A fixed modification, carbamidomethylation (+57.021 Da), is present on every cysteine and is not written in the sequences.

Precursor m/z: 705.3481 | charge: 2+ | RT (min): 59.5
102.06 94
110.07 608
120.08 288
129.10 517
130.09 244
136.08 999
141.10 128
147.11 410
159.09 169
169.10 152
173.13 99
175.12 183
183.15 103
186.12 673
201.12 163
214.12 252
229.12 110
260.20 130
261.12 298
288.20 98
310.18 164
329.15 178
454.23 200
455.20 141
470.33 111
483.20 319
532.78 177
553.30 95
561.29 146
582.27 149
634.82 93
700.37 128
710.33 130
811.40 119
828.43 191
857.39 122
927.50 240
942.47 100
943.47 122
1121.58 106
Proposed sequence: [Delta:H(2)C(2)]-DFGHVQFVGSYK - 85%; else anything else - 15%
Modifications: an acetaldehyde adduct on the N-terminus; Calculated mass: 1408.6776 Da; Precursor error: +2.9 ppm; Matched intensity: 66%; Bonds covered: 10 of 11; Measured neutral mass: 1408.682 Da; Order not fixed by the main ion series: G9-S10
Peak identities: 110.07 is imm. H, 120.08 is imm. F, 129.10 is y1-18, 130.09 is y1-17, 136.08 is imm. Y, 147.11 is y1, 261.12 is a2, 310.18 is y2, 454.23 is y4, 483.20 is b4, 532.78 is y9^2, 553.30 is y5, 561.29 is y10^2, 582.27 is b5, 634.82 is y11^2, 700.37 is y6, 710.33 is b6, 811.40 is y7-17, 828.43 is y7, 857.39 is b7, 927.50 is y8, 1121.58 is y10

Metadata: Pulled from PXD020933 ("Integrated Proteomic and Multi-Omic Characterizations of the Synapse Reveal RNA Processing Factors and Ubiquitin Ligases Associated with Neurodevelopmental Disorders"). Species listed for the study: Homo sapiens and Mus musculus. The study maps the composition of the excitatory synapse by proteomics of postsynaptic density (PSD) preparations from human iPSC-derived induced neurons and third-trimester fetal human cortex. It also maps the interactors of the neurodevelopmental disorder proteins CUL3 and DDX3X by immunoprecipitation from adult mouse cortex, with IgG as control. Experimental condition: strain: hiPSC-derived induced neurons; material: induced neurons; time: 3 weeks; extract: postsynaptic density fraction. Digestion of the proteins employed trypsin. Instrument: Q Exactive; fragmentation: HCD.